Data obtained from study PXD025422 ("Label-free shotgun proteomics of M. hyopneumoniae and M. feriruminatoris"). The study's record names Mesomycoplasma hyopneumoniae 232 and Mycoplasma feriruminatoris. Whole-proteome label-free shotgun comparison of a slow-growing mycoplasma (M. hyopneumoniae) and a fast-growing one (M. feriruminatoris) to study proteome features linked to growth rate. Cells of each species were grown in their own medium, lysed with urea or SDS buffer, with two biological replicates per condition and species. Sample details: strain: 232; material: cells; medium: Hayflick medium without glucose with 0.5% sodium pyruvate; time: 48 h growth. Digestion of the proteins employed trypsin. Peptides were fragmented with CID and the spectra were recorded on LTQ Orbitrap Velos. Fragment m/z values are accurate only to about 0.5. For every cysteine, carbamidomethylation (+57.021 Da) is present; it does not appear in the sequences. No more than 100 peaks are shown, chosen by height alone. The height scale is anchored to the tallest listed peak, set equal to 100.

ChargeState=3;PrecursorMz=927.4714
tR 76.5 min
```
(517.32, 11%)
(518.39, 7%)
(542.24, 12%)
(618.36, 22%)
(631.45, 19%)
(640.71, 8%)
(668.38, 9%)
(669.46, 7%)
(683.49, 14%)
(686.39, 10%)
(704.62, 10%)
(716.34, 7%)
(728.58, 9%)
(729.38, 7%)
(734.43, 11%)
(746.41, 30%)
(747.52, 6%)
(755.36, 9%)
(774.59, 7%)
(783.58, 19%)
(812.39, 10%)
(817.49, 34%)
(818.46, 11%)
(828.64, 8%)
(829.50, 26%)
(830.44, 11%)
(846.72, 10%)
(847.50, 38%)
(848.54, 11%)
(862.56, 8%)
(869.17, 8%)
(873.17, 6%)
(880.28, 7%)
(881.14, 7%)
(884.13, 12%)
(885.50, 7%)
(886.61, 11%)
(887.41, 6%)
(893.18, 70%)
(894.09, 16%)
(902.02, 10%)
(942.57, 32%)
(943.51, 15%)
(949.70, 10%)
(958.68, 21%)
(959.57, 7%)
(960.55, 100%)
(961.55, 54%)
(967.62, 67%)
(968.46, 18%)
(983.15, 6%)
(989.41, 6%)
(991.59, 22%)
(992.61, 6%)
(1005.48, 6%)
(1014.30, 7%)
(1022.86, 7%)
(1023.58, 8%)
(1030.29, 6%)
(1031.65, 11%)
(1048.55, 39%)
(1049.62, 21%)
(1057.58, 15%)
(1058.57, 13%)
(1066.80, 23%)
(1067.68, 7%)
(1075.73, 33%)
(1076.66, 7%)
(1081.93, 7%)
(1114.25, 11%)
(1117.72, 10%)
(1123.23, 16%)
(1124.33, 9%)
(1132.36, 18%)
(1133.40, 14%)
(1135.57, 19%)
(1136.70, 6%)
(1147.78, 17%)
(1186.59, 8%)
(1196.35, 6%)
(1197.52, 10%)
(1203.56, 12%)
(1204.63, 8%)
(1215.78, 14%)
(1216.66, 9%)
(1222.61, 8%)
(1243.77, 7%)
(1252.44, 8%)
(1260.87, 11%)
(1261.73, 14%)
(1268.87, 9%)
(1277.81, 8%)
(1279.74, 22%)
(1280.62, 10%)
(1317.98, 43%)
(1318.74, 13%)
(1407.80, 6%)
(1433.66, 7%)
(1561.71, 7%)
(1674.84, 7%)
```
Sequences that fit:
  LIYQLSELPGTSAQGSSGSSAQTEQIK (confident)
PTMs: none
Elemental formula: C118H194N32O45
Calculated monoisotopic mass: 2779.3876 Da
Matched intensity: 55%
Protein match: P146 adhesin like-protein, p97 paralog (p146, Q5ZZM3)
Organism: Mesomycoplasma hyopneumoniae
Observed mass: 2779.392 Da
Stretches of unproven order: Q4-L5, S6-E7, G10-T11, S12-A13, E24-I26
What each peak is: 960.55 (b(8)), 967.62 (y(20)^2+), 961.55 (b(8) isotope), 1317.98 (b(26)^2+), 1048.55 (y(10)), 847.50 (b(7)), 817.49 (y(7)), 1075.73 (y(22)^2+), 942.57 (b(8)-18), 746.41 (y(6)), 829.50 (b(7)-18), 991.59 (y(9)), 618.36 (y(5)), 1279.74 (y(13)), 1049.62 (y(10) isotope), 958.68 (y(20)-18^2+), 1135.57 (y(11)), 783.58 (y(16)^2+), 631.45 (b(5)), 1057.58 (b(9)), 1215.78 (b(11)), 1058.57 (b(9) isotope), 848.54 (b(7) isotope), 517.32 (y(4)), 818.46 (y(7) isotope), 1280.62 (y(13) isotope), 704.62 (y(14)^2+), 1216.66 (b(11) isotope), 1222.61 (y(12)), 1277.81 (y(25)^2+), 862.56 (y(18)^2+), 1136.70 (y(11) isotope), 1196.35 (y(24)^2+), 992.61 (y(9) isotope), 747.52 (y(6) isotope), 1407.80 (y(14))